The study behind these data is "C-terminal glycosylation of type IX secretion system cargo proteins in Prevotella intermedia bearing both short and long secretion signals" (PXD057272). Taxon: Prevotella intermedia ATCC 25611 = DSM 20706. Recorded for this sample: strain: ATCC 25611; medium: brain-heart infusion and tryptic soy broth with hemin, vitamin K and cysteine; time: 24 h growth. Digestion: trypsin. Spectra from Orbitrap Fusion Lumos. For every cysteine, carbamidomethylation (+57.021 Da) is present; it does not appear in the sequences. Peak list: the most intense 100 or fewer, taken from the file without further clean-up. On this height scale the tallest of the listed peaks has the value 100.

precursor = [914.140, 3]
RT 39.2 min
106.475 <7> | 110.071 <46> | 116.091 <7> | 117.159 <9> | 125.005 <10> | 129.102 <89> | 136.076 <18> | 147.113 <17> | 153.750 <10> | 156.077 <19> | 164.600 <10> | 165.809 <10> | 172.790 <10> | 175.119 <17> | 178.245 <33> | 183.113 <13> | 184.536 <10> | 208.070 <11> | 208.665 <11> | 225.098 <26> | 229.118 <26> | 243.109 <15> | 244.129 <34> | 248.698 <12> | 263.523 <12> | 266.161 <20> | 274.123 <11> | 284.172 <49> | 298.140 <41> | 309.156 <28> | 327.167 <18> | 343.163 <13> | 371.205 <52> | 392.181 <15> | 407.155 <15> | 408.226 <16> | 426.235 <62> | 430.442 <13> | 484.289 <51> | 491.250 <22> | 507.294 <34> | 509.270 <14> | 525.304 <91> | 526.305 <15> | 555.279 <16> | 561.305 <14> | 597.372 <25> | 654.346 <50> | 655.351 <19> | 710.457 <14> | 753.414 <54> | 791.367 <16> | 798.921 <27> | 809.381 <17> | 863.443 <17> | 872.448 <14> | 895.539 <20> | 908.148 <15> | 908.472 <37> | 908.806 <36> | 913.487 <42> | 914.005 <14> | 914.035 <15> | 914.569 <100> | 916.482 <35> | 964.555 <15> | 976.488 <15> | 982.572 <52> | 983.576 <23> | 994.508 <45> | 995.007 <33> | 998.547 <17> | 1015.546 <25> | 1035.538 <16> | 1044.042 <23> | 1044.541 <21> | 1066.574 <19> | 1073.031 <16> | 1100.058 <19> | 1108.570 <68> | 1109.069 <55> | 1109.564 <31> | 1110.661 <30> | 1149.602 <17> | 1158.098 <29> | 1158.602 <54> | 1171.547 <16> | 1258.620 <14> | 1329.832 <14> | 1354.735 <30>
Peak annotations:
110.071: imm(H)
129.102: y1-H2O
136.076: imm(Y)
147.113: y1
183.113: b2
225.098: internal SH
229.118: internal VE
243.109: internal NQ
244.129: internal DK
266.161: y2-H2O
284.172: y2
298.140: b3
343.163: internal VEN
371.205: y3
392.181: internal EVY
408.226: b4-H2O
426.235: b4
484.289: y4
491.250: internal VEVY
507.294: b5-H2O
525.304: b5
526.305: b5 iso1
597.372: y5
654.346: b6
655.351: b6 iso1
710.457: y6
753.414: b7
798.921: y14²⁺
863.443: y15²⁺
872.448: y23³⁺
895.539: y8
908.148: p-H2O³⁺
908.472: p-NH3³⁺
908.806: p-NH3³⁺ iso1
916.482: b8
964.555: y9-H2O
982.572: y9
983.576: y9 iso1
994.508: y17²⁺
995.007: y17²⁺ iso1
1015.546: b9
1035.538: y18-NH3²⁺
1044.042: y18²⁺
1044.541: y18²⁺ iso1
1100.058: y19-NH3²⁺
1108.570: y19²⁺
1109.069: y19²⁺ iso1
1109.564: y19²⁺ iso2
1110.661: y10
1158.098: y20²⁺
1158.602: y20²⁺ iso1
1354.735: y12
Putative peptide: [+26.0157]-VGDKVEVYVENQEDKSGQLILSHK (0.90)
Modified residues: an acetaldehyde adduct on the N-terminus | Cleavages seen: 20 of 23 | Neutral mass: 2739.398 Da | Residues the ladder does not order: N11-Q12, E13-D14, G17-Q18